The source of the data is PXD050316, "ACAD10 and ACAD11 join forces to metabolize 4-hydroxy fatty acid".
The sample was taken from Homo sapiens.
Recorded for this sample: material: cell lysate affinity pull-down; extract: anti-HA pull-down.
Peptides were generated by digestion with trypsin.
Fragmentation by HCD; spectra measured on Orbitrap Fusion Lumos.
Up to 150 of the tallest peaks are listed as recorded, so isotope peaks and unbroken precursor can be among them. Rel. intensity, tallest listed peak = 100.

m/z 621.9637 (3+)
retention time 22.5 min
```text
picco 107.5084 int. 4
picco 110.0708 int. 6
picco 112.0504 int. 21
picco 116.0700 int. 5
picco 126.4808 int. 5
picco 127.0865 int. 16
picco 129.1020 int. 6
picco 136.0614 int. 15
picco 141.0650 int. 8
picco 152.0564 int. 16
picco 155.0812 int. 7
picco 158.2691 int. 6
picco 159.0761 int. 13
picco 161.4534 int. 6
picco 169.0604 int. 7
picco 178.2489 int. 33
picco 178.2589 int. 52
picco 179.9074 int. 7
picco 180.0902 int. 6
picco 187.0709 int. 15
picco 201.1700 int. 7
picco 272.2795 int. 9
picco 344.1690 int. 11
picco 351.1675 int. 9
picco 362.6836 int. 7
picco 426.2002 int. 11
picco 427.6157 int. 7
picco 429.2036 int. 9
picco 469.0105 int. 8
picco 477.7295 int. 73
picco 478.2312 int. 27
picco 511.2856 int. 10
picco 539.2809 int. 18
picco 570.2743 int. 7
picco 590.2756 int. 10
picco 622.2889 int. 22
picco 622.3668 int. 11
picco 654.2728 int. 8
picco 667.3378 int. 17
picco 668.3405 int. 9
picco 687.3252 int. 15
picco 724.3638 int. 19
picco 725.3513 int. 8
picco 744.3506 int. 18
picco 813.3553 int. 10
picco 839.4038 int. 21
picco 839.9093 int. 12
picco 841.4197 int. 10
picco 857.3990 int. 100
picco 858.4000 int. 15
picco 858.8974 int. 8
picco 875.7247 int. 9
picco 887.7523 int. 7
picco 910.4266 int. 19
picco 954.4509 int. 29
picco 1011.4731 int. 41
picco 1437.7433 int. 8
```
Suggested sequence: GEP[Oxidation]GP[Oxidation]VGVQGPP[Oxidation]GPAGEEGK (very weak, 35%)
Peak identities: 590.2756 = y6; 687.3252 = y7; 344.1690 = y7^2+; 744.3506 = y8; 857.3990 = y9; 429.2036 = y9^2+; 954.4509 = y10; 477.7295 = y10^2+; 1011.4731 = y11; 570.2743 = y12^2+; 839.4038 = y18^2+; 187.0709 = b2; 725.3513 = b8; 910.4266 = b10; 129.1020 = y1-18; 169.0604 = b2-18; 159.0761 = a2; 127.0865 = int(GP-28); 155.0812 = int(GP); 539.2809 = int(P[Oxidation]GP[Oxidation]VGV); 478.2312 = y10^2+ iso1; 839.9093 = y18^2+ iso1; 858.4000 = y9 iso1